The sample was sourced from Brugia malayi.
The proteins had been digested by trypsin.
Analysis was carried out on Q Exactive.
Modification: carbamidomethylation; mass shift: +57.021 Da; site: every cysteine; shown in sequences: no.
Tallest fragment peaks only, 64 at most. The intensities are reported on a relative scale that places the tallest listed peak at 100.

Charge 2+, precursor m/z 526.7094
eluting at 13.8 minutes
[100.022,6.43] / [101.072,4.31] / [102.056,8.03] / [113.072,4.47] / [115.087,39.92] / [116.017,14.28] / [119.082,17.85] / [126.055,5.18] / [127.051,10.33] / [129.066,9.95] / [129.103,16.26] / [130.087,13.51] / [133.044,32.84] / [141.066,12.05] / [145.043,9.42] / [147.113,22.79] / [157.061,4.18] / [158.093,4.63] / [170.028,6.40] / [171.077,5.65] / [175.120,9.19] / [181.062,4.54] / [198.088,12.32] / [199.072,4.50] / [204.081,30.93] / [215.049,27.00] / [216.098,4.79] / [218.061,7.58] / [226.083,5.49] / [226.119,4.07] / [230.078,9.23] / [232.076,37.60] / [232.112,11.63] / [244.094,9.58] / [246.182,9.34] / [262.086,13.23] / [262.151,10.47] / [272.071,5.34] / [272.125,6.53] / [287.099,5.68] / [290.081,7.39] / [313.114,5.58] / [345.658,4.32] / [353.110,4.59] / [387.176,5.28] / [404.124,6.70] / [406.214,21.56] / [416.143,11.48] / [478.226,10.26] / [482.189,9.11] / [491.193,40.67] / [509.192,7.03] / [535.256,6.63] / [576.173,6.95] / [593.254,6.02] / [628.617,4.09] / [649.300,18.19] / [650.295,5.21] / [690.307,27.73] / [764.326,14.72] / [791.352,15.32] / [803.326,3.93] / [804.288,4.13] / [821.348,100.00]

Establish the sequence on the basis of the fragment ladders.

The precursor at m/z 526.7094 with charge 2+ has a neutral mass of 1051.404 Da.

Start at 19.018 (water plus a proton) and follow the y series from the C-terminus:
y1 147.113: +128.095 = K
y2 246.182: +99.069 = V
y3 406.214: +160.032 = C(+57.02)
y4 535.256: +129.042 = E
y5 649.300: +114.044 = N
y6 764.326: +115.026 = a mass that would fit D
y7 821.348: +57.022 = G
End of the y ladder to MH+: 231.06 = tentatively A + C(+57.02), order unknown

b series read N-terminus first; origin at a proton (1.007):
b2 232.076: +231.069 = tentatively A + C(+57.02), order unknown
b4 404.124: +172.048 = tentatively D + G, order unknown

What the steps support is (231.069 Da)G(115.026 Da)NECVK; they leave the rest open.

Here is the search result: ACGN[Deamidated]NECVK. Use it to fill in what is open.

231.069 Da is AC[Carbamidomethyl], whose residues add up to 231.068.
115.026 Da is N[Deamidated], whose residues add up to 115.027.
Its calculated mass is 1051.406 Da, and the precursor gives 1051.404.

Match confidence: 0.95
Fragment matches: imm. E = 102.056 | y1-H2O = 129.103 | y1-NH3 = 130.087 | imm. C(cam) = 133.044 | y1 = 147.113 | a2 = 204.081 | int(NE-CO) = 216.098 | int(CG) = 218.061 | int(NE-H2O) = 226.083 | int(N[Deamidated]N) = 230.078 | b2 = 232.076 | int(NE) = 244.094 | y2 = 246.182 | int(EC-CO) = 262.086 | int(EC-H2O) = 272.071 | int(GN[Deamidated]N) = 287.099 | int(EC) = 290.081 | b4 = 404.124 | y3 = 406.214 | int(GN[Deamidated]NE) = 416.143 | y8-H2O++ = 482.189 | y8++ = 491.193 | y4 = 535.256 | y5 = 649.300 | y6 = 764.326 | y7 = 821.348